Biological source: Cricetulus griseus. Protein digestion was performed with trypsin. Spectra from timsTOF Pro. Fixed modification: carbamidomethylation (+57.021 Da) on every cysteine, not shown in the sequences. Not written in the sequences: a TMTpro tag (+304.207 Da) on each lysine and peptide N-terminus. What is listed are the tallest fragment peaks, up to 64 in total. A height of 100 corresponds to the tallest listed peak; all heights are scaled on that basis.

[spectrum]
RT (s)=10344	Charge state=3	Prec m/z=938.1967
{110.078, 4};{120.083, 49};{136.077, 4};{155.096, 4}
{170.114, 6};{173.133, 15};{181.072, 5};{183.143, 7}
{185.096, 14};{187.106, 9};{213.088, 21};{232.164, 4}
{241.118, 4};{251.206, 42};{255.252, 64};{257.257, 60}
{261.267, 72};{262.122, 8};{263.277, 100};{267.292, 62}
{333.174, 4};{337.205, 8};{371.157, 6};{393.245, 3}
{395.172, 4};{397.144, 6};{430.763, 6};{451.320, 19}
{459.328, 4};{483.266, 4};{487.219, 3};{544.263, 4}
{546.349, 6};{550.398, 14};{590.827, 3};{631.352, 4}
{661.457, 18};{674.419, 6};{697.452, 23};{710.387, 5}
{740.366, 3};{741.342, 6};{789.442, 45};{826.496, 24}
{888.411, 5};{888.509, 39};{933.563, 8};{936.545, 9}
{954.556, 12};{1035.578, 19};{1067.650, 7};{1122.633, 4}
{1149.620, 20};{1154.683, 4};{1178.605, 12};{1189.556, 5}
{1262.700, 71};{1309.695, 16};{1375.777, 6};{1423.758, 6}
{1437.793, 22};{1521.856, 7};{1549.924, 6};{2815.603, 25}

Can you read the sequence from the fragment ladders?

The neutral mass calculated from the precursor m/z 938.1967 and charge 3+ is 2811.568 Da.

y ladder from the C-terminus, baseline water + proton = 19.018:
y1 451.320: +432.302 = K(+304.21)
y2 550.398: +99.078 = V
y3 697.452: +147.054 = F
y4 826.496: +129.044 = E
y5 954.556: +128.060 = Q
y6 1067.650: +113.094 = L/I
y7 1154.683: +87.033 = S
y? 1437.793: +283.110 = residues left unassigned
Gap from the last y ion to MH+: 1374.78 = residues left unassigned

b ions, from the N-terminus, starting at a proton (1.007):
b2 546.349: +545.342 = a gap consistent with L/I + Q, after taking off the terminal +304.21
b3 674.419: +128.070 = Q
b4 789.442: +115.023 = D
b5 888.509: +99.067 = V
b6 1035.578: +147.069 = F
b7 1149.620: +114.042 = N
b8 1262.700: +113.080 = L/I
b9 1375.777: +113.077 = L/I

Putting the steps together: <545.342>QDVFNLL<283.110>SLQEFVK. This is not a full sequence. L = Leu or Ile.

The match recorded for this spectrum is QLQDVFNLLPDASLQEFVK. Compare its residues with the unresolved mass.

545.342 = [TMTpro]-QL (calculated 545.350)
283.110 = PDA (calculated 283.117)
The whole peptide comes to 2811.567 Da, against 2811.568 measured.

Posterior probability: 99%
Interpreted peaks: 451.320 is y1, 550.398 is y2, 697.452 is y3, 826.496 is y4, 954.556 is y5, 1067.650 is y6, 1154.683 is y7, 1437.793 is y10, 546.349 is b2, 674.419 is b3, 789.442 is b4, 888.509 is b5, 1035.578 is b6, 1149.620 is b7, 1262.700 is b8, 1375.777 is b9, 936.545 is y5-H2O, 710.387 is y10-H2O++, 371.157 is internal PDAS, 120.083 is imm(F)